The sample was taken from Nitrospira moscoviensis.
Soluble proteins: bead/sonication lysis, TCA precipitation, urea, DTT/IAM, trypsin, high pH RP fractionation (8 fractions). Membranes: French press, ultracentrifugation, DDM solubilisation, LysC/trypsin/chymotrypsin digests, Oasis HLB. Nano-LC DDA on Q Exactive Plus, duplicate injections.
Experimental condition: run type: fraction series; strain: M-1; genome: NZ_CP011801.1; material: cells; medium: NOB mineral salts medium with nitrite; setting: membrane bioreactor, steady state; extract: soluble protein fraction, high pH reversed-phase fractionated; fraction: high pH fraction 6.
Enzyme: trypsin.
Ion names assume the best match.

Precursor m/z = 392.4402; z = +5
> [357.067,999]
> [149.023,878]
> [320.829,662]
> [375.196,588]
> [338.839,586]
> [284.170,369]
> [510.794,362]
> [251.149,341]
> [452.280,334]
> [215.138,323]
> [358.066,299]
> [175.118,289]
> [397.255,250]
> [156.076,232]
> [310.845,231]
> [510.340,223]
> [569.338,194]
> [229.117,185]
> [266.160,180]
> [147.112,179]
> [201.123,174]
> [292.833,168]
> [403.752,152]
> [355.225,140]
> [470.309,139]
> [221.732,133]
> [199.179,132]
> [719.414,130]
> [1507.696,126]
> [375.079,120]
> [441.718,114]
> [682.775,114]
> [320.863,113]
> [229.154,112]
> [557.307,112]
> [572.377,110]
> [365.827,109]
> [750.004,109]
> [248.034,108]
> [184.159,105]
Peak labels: 147.112 (y1); 201.123 (a2); 229.117 (b2); 266.160 (y2-H2O); 284.170 (y2); 397.255 (y3); 452.280 (b4-H2O); 510.340 (y4); 569.338 (b10^2)
Sequence: VEIKETIRPAPTLILHK
ID confidence: fairly confident, 90%
Monoisotopic mass: 1957.1724 Da | Cleavages seen: 6 of 16 | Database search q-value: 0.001 | Protein match: Alanine--tRNA ligase (alaS, A0A0K2GD80) | Position in protein: 519-535 | Protein's organism: Nitrospira moscoviensis | Neutral mass: 1957.165 Da